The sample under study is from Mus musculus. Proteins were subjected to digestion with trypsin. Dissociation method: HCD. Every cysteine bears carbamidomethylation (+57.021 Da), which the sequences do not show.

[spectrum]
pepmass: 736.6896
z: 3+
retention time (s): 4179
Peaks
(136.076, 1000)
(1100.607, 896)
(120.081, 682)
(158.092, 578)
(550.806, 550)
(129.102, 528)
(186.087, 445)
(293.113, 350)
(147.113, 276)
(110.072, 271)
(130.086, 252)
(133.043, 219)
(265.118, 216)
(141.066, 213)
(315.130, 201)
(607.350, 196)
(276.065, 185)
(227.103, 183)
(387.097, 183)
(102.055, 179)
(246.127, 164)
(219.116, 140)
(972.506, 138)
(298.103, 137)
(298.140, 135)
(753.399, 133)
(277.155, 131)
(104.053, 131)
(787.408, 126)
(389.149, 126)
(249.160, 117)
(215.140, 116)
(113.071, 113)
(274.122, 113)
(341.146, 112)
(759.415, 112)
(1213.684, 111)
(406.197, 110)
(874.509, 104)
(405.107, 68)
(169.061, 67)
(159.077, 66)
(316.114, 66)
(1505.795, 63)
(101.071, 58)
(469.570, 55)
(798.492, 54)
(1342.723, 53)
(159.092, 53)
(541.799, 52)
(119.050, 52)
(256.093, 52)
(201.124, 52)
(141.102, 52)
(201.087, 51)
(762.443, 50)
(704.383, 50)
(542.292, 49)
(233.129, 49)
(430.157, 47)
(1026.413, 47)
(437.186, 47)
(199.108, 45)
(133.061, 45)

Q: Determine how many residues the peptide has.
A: Its length is 19 residues.

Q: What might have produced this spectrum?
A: NAEDCLYELPENIRVSSAK
Match confidence: 0.99

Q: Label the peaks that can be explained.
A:
102.055,imm E
129.102,y1-H2O
130.086,y1-NH3
133.043,imm C(cam)
136.076,imm Y
141.066,int SA-H2O
147.113,y1
158.092,a2
159.077,int SA
169.061,b2-NH3
186.087,b2
199.108,int PE-CO
201.087,int AE
201.124,y2-NH3
227.103,int PE
246.127,int CL-CO
249.160,int LY-CO
265.118,int YE-CO
274.122,int CL
276.065,int DC
277.155,int LY
293.113,int YE
298.103,b3-NH3
315.130,b3
316.114,int AED
341.146,int PEN
387.097,int EDC-H2O
389.149,int DCL
405.107,int EDC
406.197,int LYE
430.157,b4
437.186,int CLY
541.799,y10-H2O(2+)
542.292,y10-NH3(2+)
550.806,y10(2+)
607.350,y11(2+)
753.399,y13(2+)
874.509,y8
1100.607,y10
1213.684,y11
1342.723,y12
1505.795,y13

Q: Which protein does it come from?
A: Splicing factor C9orf78 homolog (Q3TQI7), residues 141 to 159.

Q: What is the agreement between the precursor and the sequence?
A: The expected m/z is 736.6916, making the error -2.7 ppm.

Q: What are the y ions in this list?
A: y1, y8, y10, y11, y12 and y13.